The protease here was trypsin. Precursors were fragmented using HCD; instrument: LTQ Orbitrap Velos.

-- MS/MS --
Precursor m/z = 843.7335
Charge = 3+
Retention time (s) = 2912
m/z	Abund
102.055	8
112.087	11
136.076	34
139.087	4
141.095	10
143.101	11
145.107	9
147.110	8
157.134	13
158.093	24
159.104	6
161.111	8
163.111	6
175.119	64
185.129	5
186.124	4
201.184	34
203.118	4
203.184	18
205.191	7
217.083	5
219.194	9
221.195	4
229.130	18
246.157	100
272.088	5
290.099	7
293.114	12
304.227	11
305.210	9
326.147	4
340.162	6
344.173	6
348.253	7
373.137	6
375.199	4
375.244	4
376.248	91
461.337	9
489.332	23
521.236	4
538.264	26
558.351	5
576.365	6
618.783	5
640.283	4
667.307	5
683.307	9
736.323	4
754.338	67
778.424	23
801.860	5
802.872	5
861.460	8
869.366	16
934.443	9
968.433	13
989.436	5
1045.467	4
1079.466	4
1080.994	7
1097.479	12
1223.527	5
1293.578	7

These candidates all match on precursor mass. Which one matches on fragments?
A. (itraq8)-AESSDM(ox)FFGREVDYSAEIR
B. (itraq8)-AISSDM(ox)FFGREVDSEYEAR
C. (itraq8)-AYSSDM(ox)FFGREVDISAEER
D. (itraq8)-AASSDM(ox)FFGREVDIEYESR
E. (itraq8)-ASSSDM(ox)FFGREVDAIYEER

B
Ion types: b and y; matched: 2 for A, 14 for B, 2 for C, 3 for D and 2 for E.

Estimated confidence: secure, 99%
Labelled peaks: 102.06 is imm(E); 112.09 is imm(R-NH3); 136.08 is imm(Y); 158.09 is y1-NH3; 175.12 is y1; 217.08 is internal SE; 229.13 is y2-NH3; 246.16 is y2; 272.09 is internal SSD-H2O; 290.10 is internal SSD; 293.11 is internal EY; 305.21 is tag ion; 348.25 is a1; 375.20 is y3; 376.25 is b1; 461.34 is a2; 489.33 is b2; 521.24 is y4-NH3; 538.26 is y4; 558.35 is b3-H2O; 576.37 is b3; 618.78 is y10-NH3(2+); 667.31 is y5; 736.32 is y6-H2O; 754.34 is y6; 778.42 is b5; 802.87 is y13(2+); 861.46 is b6-CH4SO; 869.37 is y7; 968.43 is y8; 1079.47 is y9-H2O; 1097.48 is y9; 1293.58 is y11-NH3